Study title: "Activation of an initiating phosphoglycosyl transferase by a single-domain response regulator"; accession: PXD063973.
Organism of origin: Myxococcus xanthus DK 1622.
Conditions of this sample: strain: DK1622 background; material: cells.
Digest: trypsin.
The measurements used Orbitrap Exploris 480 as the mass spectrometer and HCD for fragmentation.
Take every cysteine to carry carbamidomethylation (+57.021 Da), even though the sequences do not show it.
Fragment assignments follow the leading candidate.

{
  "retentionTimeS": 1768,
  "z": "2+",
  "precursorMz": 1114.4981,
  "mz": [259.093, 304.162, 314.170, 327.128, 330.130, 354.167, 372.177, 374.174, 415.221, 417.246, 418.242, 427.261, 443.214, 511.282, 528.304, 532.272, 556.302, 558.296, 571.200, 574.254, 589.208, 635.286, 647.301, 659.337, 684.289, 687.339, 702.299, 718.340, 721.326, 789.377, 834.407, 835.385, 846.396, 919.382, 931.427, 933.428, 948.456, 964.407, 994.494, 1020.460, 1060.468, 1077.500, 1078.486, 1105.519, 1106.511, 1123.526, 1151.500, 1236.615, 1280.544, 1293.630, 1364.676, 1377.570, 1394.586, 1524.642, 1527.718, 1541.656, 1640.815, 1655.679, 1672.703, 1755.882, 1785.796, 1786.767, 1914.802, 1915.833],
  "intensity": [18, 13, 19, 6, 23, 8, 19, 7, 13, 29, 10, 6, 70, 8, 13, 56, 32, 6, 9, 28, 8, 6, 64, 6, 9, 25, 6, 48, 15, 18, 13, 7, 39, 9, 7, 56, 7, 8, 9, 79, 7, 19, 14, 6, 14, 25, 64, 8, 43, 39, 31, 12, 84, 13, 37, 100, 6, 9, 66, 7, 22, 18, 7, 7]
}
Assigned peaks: [(259.093, "int EE"), (304.162, "y(2)"), (314.170, "b(3)"), (330.130, "int AEE"), (354.167, "int EEL-H2O"), (372.177, "int EEL"), (374.174, "int ELM"), (415.221, "a(4)"), (417.246, "y(3)"), (443.214, "b(4)"), (528.304, "a(5)"), (532.272, "y(4)"), (556.302, "b(5)"), (687.339, "b(6)"), (834.407, "b(7)"), (931.427, "b(8)-H2O"), (1060.468, "b(9)-H2O"), (1078.486, "b(9)"), (1377.570, "y(13)-NH3"), (1394.586, "y(13)"), (1524.642, "y(14)-NH3"), (1541.656, "y(14)"), (1655.679, "y(15)-NH3"), (1672.703, "y(15)"), (1785.796, "y(16)")]
Match: IAEELMFDEMSSGAANDIER, probability 0.90
Modified residues: none
Calculated monoisotopic mass: 2226.9773 Da
Precursor mass error: +2.0 ppm
Intensity explained: 46%
Backbone bonds with an ion: 9 of 19
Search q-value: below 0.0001
Taxon: Myxococcus xanthus
Precursor neutral mass: 2226.982 Da
Likely co-fragmented peptide: ENTEDIYAGIEFEAGTAAAEK/2 at m/z 1115.01, with b(5) 589.208, b(6) 702.299, y(11) 1123.526, y(12) 1236.615, y(13) 1293.630, y(14) 1364.676, y(16) 1640.815